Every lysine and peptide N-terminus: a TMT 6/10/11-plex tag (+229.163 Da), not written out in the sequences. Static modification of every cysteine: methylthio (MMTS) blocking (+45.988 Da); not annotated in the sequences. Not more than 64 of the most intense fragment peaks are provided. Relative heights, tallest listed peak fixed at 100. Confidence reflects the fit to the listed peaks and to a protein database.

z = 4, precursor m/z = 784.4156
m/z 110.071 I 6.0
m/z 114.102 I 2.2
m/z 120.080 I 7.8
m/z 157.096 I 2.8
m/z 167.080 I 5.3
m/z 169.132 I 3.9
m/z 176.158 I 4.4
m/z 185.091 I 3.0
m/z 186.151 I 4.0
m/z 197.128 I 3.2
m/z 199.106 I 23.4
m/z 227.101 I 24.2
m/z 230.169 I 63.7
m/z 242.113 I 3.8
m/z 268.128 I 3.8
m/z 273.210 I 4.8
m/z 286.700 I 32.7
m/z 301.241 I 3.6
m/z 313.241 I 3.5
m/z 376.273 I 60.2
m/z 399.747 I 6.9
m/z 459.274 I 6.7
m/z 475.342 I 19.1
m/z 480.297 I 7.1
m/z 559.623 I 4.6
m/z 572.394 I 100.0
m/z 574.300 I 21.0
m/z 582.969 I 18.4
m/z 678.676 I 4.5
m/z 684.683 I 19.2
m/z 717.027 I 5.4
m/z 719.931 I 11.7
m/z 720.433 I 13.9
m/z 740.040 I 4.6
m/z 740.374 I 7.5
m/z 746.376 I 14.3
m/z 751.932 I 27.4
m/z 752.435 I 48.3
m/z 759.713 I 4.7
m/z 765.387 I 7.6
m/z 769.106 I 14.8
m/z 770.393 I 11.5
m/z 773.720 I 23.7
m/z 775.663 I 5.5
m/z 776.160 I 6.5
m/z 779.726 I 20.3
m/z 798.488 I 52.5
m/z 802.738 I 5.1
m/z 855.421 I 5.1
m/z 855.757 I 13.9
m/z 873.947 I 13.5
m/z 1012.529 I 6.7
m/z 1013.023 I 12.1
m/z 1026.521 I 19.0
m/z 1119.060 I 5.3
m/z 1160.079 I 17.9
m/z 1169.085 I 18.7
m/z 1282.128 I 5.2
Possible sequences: {"SLGKDSEGRNEDASFPSTPEPVK": "90%"}
Modifications: only the fixed ones
Share of listed intensity explained: 63%
Cleavages seen: 8 of 22
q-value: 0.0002
Species: Rattus norvegicus
Stretches of unproven order: S1-D5, S6-D12, A13-F15, S17-T18, P19-E20
Fragment annotation:
y(3)	572.394
intact tag	230.169
y(1)	376.273
y(5)	798.488
y(3)++	286.700
internal-PE	227.101
internal-TP	199.106
b(18)+++	779.726
b(15)+++	684.683
y(2)	475.342
b(15)++	1026.521
b(18)++	1169.085
b(12)+++	582.969
b(18)-H2O++	1160.079
b(12)++	873.947
Imm-F	120.080
b(5)++	480.297
y(5)++	399.747
b(16)+++	717.027
internal-PS-H2O	167.080
b(20)++	1282.128
internal-PV-CO	169.132
internal-PV	197.128
internal-PS	185.091
internal-PS-CO	157.096

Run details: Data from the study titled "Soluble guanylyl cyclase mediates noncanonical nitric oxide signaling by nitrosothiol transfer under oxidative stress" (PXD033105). The study's record names Mus musculus and Rattus norvegicus. enzyme=trypsin. The data come from Q Exactive HF.